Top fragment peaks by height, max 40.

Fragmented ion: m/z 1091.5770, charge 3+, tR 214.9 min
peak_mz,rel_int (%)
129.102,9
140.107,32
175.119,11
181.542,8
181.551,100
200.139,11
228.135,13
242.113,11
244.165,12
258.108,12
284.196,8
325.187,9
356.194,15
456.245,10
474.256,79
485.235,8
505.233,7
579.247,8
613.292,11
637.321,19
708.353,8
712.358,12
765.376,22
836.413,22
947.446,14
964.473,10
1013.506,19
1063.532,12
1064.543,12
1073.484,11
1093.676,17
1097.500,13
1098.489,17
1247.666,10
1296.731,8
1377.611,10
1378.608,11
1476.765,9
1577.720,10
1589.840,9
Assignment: NLQEQVMAVTAQVK(+56.03)SLTQK(+56.03)VQAGAYPTEK
ID confidence: 85%
Alternatives: nothing close
Chemical formula: C143H238N38O47S; Stretches of unproven order: N1-L2, M7-V9, T10-S15, T17-Q18, P26-K29
Ions assigned:
y4: 474.256
y5: 637.321
y6: 708.353
y7: 765.376
y8: 836.413
y9: 964.473
y10: 1063.532
y11: 1247.666
y13: 1476.765
y14: 1589.840
b2: 228.135
b3: 356.194
b4: 485.235
b5: 613.292
b6: 712.358
b9: 1013.506
y1-18: 129.102
y4-18: 456.245
y9-17: 947.446
a2: 200.139
internal QE: 258.108
internal VK(+56.03): 284.196
y10 iso1: 1064.543

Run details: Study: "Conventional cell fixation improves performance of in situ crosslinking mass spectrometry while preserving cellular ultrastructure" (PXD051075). Species in the dataset: Escherichia coli and Homo sapiens. Sample conditions: strain: A549; material: cells; treatment: 4% formaldehyde fixation; dose: 1 mM labeling reagent; time: 30 min labeling; medium: Ham's F-12K with 10% FBS. The protease here was trypsin. Spectra were acquired by HCD fragmentation; the instrument was Orbitrap Eclipse.